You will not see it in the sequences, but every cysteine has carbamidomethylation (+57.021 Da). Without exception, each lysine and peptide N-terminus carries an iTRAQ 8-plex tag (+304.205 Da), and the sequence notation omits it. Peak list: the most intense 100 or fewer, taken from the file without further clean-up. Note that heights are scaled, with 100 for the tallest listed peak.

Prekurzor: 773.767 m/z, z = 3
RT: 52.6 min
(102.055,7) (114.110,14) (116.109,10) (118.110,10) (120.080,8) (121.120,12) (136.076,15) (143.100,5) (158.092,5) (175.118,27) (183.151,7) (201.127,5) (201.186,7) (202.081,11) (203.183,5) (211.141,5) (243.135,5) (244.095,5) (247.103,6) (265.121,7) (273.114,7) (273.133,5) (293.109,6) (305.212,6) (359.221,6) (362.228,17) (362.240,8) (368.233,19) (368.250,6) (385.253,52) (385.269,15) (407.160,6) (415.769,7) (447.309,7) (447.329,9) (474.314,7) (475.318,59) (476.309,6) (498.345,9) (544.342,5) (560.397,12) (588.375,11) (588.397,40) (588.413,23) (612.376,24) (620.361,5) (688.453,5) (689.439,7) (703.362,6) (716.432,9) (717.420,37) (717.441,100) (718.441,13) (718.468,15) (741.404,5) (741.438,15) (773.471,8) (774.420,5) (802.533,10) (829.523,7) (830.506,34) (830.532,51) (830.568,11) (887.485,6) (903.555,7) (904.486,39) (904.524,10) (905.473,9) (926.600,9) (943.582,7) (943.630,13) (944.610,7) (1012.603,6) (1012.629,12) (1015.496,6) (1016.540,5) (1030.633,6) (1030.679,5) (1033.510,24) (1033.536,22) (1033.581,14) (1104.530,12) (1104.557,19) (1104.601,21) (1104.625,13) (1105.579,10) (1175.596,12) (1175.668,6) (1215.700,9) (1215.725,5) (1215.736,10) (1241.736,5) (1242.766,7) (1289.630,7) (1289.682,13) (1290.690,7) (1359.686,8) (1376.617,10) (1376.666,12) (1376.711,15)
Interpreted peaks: 102.06 -> imm E; 114.11 -> tag reporter; 116.11 -> tag reporter; 118.11 -> tag reporter; 121.12 -> tag reporter; 136.08 -> imm Y; 158.09 -> y1-NH3; 175.12 -> y1; 202.08 -> internal-SN; 211.14 -> internal-IP; 293.11 -> internal-EY; 305.21 -> cleaved tag; 362.23 -> b1; 368.23 -> y3-NH3; 385.25 -> y3; 447.33 -> a2; 475.32 -> b2; 498.35 -> y4; 560.40 -> a3; 588.40 -> b3; 612.38 -> y5; 717.44 -> b4; 718.44 -> b4 isotope; 741.44 -> y6; 802.53 -> a5; 830.53 -> b5; 904.49 -> y7; 943.63 -> b6; 1012.63 -> b7-H2O; 1015.50 -> y8-H2O; 1030.63 -> b7; 1033.54 -> y8; 1104.56 -> y9; 1175.60 -> y10; 1215.73 -> b9; 1289.63 -> y11; 1376.67 -> y12
ID: GLIEIISNAAEYENIPIR
Assignment confidence: 99%
Alternatives: none in contention
PTMs: only the fixed ones
Chemical formula: C97[13C]7H171N26[15N]O32
Bond coverage: 16 of 17
Organism: Felis catus
Residues the ladder does not order: P16-I17

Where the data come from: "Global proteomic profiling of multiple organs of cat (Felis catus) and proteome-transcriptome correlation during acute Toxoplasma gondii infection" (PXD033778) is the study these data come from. The sample was obtained from Felis catus. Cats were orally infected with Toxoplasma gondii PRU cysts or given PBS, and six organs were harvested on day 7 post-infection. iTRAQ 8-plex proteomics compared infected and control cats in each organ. Conditions of this sample: time: 7 days post-infection. Protease used: trypsin. Analysis was carried out on TripleTOF 5600.